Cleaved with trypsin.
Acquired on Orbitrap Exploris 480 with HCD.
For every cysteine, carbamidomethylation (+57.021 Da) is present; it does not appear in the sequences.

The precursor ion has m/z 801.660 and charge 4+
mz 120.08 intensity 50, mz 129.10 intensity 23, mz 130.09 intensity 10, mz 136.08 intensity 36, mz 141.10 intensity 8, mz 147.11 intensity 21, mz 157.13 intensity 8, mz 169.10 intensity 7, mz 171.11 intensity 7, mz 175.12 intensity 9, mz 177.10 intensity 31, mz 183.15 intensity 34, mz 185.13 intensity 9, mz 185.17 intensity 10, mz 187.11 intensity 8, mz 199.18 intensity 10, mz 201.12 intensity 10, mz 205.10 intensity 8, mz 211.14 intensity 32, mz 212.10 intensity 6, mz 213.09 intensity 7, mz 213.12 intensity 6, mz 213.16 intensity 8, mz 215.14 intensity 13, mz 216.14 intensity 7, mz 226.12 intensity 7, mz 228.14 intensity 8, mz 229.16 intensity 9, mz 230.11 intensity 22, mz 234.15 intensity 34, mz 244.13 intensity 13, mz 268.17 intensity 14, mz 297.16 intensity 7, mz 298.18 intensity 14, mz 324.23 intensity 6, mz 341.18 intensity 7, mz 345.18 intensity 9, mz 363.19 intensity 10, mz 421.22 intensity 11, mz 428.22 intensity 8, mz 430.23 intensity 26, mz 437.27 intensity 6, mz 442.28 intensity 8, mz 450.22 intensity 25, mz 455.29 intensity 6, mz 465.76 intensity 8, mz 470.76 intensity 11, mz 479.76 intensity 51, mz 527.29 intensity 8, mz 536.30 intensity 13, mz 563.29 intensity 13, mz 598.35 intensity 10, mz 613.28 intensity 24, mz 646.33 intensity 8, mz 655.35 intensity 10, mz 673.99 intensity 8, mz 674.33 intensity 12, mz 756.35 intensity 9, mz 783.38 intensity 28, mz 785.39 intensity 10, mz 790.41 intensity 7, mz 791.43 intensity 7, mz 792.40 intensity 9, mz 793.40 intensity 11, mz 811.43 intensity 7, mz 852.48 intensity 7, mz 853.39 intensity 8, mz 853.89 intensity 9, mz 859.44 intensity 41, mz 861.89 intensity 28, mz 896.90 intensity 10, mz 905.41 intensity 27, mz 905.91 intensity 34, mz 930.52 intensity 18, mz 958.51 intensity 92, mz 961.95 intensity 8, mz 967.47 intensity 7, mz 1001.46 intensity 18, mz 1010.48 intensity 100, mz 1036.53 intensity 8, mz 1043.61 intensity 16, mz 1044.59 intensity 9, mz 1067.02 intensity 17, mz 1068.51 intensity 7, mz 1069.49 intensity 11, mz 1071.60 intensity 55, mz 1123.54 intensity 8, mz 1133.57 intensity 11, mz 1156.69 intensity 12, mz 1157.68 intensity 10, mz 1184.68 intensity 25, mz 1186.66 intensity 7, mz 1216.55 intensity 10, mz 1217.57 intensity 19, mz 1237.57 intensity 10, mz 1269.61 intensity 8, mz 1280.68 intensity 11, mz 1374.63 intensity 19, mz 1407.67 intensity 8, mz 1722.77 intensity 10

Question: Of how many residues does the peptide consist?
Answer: Length: 30 residues.

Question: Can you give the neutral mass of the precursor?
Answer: The calculation (m/z − 1.00728) × 4 returns 3202.611 Da.

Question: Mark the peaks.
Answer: 120.08 (imm. F); 129.10 (y1-H2O); 130.09 (y1-NH3); 136.08 (imm. Y); 141.10 (int(PA-CO)); 147.11 (y1); 169.10 (int(PA)); 171.11 (int(GL)); 177.10 (a2); 183.15 (int(LP-CO)); 185.17 (int(VI-CO)); 201.12 (int(LS)); 205.10 (b2); 211.14 (int(LP)); 212.10 (int(PN)); 213.16 (int(VI)); 216.14 (y2-H2O); 228.14 (int(QV)); 234.15 (y2); 297.16 (int(PAQ)); 298.18 (int(PLS)); 324.23 (int(ILP)); 345.18 (y3-H2O); 363.19 (y3); 421.22 (b8-H2O^2); 430.23 (b8^2); 450.22 (y4); 470.76 (b9-H2O^2); 479.76 (b9^2); 527.29 (b10-H2O^2); 536.30 (b10^2); 563.29 (b5); 613.28 (y5); 673.99 (y19^3); 674.33 (y19^3 iso1); 756.35 (y14^2); 783.38 (y7); 853.39 (y16-NH3^2); 853.89 (y16-NH3^2 iso1); 859.44 (b8); 861.89 (y16^2); 896.90 (y17-NH3^2); 905.41 (y17^2); 905.91 (y17^2 iso1); 930.52 (a9); 958.51 (b9); 961.95 (y18^2); 1001.46 (y19-H2O^2); 1010.48 (y19^2); 1043.61 (a10); 1067.02 (y20^2); 1069.49 (y10); 1071.60 (b10); 1123.54 (y21^2); 1156.69 (a11); 1184.68 (b11); 1216.55 (y11); 1374.63 (y13); 1722.77 (y16)

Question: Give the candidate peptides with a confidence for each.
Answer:
1. GFTTRPAQVILPLSPNHGTFGNDGLYSESK, probability 99%